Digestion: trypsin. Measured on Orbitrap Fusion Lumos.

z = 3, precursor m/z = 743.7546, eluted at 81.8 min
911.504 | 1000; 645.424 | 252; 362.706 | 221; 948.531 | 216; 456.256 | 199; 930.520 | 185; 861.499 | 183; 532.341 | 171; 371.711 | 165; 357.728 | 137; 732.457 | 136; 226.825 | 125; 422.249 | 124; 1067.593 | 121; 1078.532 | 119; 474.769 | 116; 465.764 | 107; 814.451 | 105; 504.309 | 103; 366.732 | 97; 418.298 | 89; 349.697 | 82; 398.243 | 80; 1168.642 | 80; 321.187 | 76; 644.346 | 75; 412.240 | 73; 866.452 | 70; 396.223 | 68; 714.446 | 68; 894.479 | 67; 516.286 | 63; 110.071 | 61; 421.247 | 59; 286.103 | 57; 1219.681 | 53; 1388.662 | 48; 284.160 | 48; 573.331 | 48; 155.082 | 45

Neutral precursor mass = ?
M = (m/z − 1.00728) × 3 = 2228.242 Da.

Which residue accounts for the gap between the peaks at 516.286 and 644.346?
The spacing of 128.060 matches glutamine (Q), whose residue mass is 128.059.

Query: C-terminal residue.
Arginine (R)

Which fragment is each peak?
y4+ 516.286 | y5+ +Q 644.346 | y7+ +GL 814.451 | y8+ +P 911.504 | y8++ 456.256 | y10+ +GV 1067.593 | y11+ +T 1168.642 | b1+ +[TMTpro]-I 418.298 | b2+ +N 532.341 | b3+ +L 645.424 | b4+ +S 732.457 | b5+ +E 861.499 | b6+ +S 948.531 | b9+ +LTG 1219.681 | y8-NH3+ 894.479 | b4-H2O+ 714.446 | b6-H2O+ 930.520 | int. PG 155.082 | int. PGLQ 396.223

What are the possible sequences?
[TMTpro]-INLSESLTGVPGLQVQNR [high, 99%]